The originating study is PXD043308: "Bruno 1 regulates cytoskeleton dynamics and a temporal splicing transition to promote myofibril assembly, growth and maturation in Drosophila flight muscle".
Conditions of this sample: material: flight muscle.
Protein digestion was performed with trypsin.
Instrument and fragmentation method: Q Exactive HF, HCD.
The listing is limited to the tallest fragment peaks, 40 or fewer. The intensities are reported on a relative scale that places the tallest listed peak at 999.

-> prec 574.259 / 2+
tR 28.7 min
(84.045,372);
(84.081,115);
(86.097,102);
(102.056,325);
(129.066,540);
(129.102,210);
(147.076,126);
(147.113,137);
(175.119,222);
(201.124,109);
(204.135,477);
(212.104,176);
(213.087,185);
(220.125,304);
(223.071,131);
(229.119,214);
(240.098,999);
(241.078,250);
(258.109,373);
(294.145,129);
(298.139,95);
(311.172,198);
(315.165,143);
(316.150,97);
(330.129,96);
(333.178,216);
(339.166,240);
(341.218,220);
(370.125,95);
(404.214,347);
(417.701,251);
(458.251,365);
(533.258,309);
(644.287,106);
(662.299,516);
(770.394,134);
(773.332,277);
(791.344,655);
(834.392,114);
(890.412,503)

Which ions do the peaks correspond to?
y1+ (147.113) | y2+ (204.135) | y3+ (333.178) | y4+ (404.214) | y5+ (533.258) | y6+ (662.299) | y7+ (791.344) | y8+ (890.412) | b2+ (258.109) | y1-H2O+ (129.102) | y3-H2O+ (315.165) | y3-NH3+ (316.150) | y6-H2O+ (644.287) | y7-H2O+ (773.332) | b2-H2O+ (240.098) | b3-H2O+ (339.166) | a1+ (102.056) | internal VE-CO (201.124) | internal VE (229.119) | internal EEA (330.129) | imm. E-H2O (84.045) | imm. K-NH3 (84.081)

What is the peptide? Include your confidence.
EQVEEEAEGK
Confidence: high, 99%
Alternatives: none

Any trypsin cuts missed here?
The peptide contains none.

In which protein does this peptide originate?
Myosin heavy chain, muscle (Mhc, P05661), residues 1344 to 1353 (not unique: other genes encoding it, 1).

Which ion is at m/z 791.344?
The signal at m/z 791.344 is annotated y7+: the last 7 residues (EEEAEGK), charge 1+.

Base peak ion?
The peak at m/z 240.098 belongs to b2-H2O+, i.e. the first 2 residues (EQ), charge 1+ after loss of water.